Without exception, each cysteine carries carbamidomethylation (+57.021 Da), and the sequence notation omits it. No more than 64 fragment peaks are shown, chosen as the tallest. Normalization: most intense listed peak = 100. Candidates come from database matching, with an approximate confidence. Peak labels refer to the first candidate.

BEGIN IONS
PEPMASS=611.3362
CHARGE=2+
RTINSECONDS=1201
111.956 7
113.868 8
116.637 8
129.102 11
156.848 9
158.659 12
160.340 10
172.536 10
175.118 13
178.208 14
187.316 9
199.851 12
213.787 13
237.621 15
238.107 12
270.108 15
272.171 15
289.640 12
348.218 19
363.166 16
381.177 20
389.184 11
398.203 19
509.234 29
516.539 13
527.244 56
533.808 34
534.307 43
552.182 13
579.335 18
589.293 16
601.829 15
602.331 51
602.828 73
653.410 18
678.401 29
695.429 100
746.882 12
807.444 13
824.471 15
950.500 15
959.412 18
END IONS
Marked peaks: 175.118 (y(1) +R), 272.171 (y(2) +P), 695.429 (y(6)), 348.218 (y(6)(2+)), 824.471 (y(7) +E), 533.808 (y(9)(2+) +NK), 270.108 (b(2) +(+26.02)-EN), 398.203 (b(3) +K), 527.244 (b(4) +E), 950.500 (b(8)), 678.401 (y(6)-NH3), 807.444 (y(7)-NH3), 381.177 (b(3)-NH3), 509.234 (b(4)-H2O), 602.331 (precursor-H2O(2+)), 602.828 (precursor-NH3(2+)), 534.307 (y(9)(2+) iso1)
Peptide candidates:
* (+26.02)-ENKEPIGRPR (90%)
Monoisotopic mass: 1220.6626 Da
Error: -3.9 ppm
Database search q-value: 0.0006
Source protein: Citrate synthase (Fjoh_0367, A5FN11)
Observed mass: 1220.658 Da

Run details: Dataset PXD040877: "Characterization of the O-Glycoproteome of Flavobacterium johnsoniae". Species: Flavobacterium johnsoniae UW101. Sample details: strain: UW101; extract: SDS-PAGE gel bands, trypsin digest. The digesting enzyme was trypsin. Instrument used: Orbitrap Fusion Lumos.